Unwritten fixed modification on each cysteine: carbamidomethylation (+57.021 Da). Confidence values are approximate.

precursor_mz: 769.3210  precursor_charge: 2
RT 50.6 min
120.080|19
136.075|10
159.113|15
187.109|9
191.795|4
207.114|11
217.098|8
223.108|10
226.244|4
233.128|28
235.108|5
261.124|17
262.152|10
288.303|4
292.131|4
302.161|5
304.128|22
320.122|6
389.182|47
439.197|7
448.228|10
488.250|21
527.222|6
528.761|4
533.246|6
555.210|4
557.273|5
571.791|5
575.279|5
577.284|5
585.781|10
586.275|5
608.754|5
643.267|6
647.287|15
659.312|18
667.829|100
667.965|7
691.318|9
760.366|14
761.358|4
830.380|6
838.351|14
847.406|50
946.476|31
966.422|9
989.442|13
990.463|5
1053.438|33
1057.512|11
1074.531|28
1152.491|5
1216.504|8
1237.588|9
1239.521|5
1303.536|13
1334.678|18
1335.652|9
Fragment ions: 1053.438 y8, 304.128 b3-H2O, 120.080 imm. F, 838.351 y6, 989.442 y8-CH4SO, 1303.536 y10, 207.114 a2, 262.152 y2, 448.228 y3, 136.075 imm. Y, 966.422 y7, 691.318 y5, 1216.504 y9, 217.098 b2-H2O, 643.267 y10-H2O^2, 527.222 y8^2, 235.108 b2, 608.754 y9^2
Candidate: FSSYSQM(ox)ENWSR
Certainty: very strong
Modifications: oxidation on M7
Formula: C66H92N18O23S
Theoretical neutral mass: 1536.6303 Da
Protein match: Plakophilin-1 (PKP1, Q13835)

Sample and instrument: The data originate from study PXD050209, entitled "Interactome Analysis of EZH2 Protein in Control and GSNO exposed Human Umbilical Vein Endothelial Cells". The sample is from Homo sapiens. The digest was prepared with trypsin. MS instrument: Orbitrap Exploris 240 | fragmentation: HCD.